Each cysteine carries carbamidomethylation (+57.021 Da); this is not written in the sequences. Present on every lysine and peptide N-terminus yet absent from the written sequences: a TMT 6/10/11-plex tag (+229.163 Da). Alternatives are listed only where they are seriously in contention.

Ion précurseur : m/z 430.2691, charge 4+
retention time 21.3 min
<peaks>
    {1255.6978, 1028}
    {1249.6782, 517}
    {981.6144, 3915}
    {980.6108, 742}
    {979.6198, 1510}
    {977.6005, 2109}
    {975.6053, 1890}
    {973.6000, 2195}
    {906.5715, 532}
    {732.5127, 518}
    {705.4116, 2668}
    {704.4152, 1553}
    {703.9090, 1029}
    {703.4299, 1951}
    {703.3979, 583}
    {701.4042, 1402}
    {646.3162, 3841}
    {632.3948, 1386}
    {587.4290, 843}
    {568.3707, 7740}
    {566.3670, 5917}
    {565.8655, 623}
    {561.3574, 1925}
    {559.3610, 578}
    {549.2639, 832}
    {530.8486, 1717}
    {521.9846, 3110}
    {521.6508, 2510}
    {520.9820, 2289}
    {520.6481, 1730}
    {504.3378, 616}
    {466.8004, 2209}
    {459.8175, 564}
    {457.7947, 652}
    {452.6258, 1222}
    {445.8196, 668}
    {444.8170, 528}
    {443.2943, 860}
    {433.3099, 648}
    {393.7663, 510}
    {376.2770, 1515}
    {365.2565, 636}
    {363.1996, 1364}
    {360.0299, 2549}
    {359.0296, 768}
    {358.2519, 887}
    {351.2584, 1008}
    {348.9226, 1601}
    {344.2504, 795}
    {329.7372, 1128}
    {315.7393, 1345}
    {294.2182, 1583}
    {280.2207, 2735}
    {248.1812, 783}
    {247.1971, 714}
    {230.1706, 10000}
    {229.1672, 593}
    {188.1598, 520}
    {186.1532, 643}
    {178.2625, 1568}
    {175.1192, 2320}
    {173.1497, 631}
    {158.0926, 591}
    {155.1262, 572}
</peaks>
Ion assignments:
mz,ion
175.1192,y(1) +R
363.1996,y(3) +TS
549.2639,y(5) +GE
646.3162,y(6) +P
587.4290,b(1) +K
294.2182,b(1)(2+)
358.2519,b(2)(2+) +Q
452.6258,b(6)(3+)
158.0926,y(1)-NH3
230.1706,cleaved tag
Candidates, best first:
  KQKPGETSR - 90%
PTMs: only the fixed ones
Elemental formula: C66[13C]12H135N18[15N]3O21
Calculated monoisotopic mass: 1717.0455 Da
Cleavages seen: 6 of 8
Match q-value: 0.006
Order taken from the database: G5-E6, T7-S8
Probable second peptide in the scan: KAAGGAK, 3+, precursor 430.62. Ions: y(1) 376.2770, y(3) 504.3378, y(4) 561.3574, y(5) 632.3948, y(6) 703.4299

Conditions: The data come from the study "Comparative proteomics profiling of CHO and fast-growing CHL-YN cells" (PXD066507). The sample was obtained from Cricetulus griseus. The sample: tmt channels: CHO-K1-IgG cells, CHL-YN-IgG cells, lung tissue (triplicates); fraction: 24. Digestion: trypsin. MS/MS on Orbitrap Fusion Lumos, fragmentation by HCD.